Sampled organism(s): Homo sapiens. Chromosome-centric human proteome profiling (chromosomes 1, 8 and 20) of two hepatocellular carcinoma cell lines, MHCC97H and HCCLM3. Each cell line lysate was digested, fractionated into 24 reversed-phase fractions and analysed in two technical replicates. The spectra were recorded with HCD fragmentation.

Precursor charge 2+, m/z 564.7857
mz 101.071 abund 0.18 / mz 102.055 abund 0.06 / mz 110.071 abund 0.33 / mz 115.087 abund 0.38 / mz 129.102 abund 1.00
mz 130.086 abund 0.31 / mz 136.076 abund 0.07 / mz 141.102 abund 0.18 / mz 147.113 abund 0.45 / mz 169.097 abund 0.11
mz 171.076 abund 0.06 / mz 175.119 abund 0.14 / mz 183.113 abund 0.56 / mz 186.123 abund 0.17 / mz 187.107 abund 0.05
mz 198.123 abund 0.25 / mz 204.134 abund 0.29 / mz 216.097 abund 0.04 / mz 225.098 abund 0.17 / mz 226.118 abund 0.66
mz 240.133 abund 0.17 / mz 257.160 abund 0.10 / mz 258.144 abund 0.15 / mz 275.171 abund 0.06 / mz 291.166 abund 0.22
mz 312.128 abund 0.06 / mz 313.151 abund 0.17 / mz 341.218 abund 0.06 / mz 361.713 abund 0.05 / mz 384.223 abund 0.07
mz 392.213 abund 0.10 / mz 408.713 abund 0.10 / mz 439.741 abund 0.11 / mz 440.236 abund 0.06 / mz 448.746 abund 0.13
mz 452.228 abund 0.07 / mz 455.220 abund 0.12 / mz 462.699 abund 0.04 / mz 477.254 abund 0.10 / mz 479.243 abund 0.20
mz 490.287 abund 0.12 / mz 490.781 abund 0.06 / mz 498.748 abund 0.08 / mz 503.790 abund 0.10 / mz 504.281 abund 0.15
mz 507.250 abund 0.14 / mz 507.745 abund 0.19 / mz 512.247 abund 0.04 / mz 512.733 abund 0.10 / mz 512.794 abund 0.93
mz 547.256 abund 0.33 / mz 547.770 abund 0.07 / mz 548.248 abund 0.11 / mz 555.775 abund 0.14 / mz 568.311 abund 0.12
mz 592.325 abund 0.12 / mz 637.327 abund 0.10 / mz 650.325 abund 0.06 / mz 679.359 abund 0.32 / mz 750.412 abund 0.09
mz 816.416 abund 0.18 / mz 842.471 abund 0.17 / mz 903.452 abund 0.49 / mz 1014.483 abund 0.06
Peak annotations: 101.071 -> imm. Q, 110.071 -> imm. H, 129.102 -> y1-H2O, 130.086 -> y1-NH3, 147.113 -> y1, 186.123 -> y2-H2O, 187.107 -> y2-NH3, 198.123 -> a2, 204.134 -> y2, 216.097 -> int. QS, 225.098 -> int. SH, 226.118 -> b2, 291.166 -> y3, 312.128 -> int. SHS, 313.151 -> b3, 392.213 -> y4, 408.713 -> y8++, 452.228 -> y9++, 479.243 -> y5, 507.250 -> y10-H2O++, 507.745 -> y10-NH3++, 555.775 -> parent-H2O++, 592.325 -> y6, 650.325 -> b6, 679.359 -> y7, 816.416 -> y8, 903.452 -> y9, 1014.483 -> y10-NH3
Sequences that fit:
1) PQSHSLSTSGK - secure
Mods: none; Formula: C46H77N15O18; Theoretical neutral mass: 1127.5571 Da; Precursor mass error: -0.2 ppm; Explained intensity: 55%; Neutral mass: 1127.557 Da; Stretches of unproven order: P1-Q2